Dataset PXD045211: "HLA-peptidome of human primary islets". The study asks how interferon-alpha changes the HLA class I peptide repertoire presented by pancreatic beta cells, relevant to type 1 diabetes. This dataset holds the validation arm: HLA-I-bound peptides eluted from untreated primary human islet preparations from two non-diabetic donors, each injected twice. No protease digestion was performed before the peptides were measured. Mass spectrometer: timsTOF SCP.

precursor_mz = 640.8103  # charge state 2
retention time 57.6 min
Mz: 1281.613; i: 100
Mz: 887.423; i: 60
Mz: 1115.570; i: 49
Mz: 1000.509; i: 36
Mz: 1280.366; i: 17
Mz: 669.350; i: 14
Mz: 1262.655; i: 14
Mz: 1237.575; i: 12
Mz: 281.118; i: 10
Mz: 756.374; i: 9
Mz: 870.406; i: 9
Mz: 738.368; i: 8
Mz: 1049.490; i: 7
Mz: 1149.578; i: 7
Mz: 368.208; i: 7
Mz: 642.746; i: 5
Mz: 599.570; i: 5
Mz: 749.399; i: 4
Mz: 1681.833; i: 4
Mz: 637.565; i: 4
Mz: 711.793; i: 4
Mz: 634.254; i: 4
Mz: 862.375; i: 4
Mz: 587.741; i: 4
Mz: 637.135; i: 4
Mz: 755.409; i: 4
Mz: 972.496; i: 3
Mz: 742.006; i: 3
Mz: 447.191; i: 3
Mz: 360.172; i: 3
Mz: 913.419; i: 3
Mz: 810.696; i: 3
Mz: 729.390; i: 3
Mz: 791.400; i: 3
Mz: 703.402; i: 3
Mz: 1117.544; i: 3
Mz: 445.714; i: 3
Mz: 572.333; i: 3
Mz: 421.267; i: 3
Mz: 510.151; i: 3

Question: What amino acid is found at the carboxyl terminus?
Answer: Phenylalanine [F].

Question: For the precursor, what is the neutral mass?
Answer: Take the m/z, subtract 1.00728, multiply what remains by 2, and you get 1279.606 Da.

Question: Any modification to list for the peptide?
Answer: Negative.

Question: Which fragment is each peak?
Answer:
* 281.118 = y2 +DF
* 913.419 = y8
* 368.208 = b3 +RPN
* 669.350 = b6 +PGF
* 756.374 = b7 +S
* 887.423 = b8 +M
* 1000.509 = b9 +L
* 738.368 = b7-H2O
* 870.406 = b8-NH3
* 447.191 = internal-SMLD

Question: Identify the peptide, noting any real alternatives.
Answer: {"RPNPGFSMLDF": "almost certain, 99%"}

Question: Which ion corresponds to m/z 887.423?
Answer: For m/z 887.423, the assignment is b8: the first 8 residues (RPNPGFSM), charge 1+.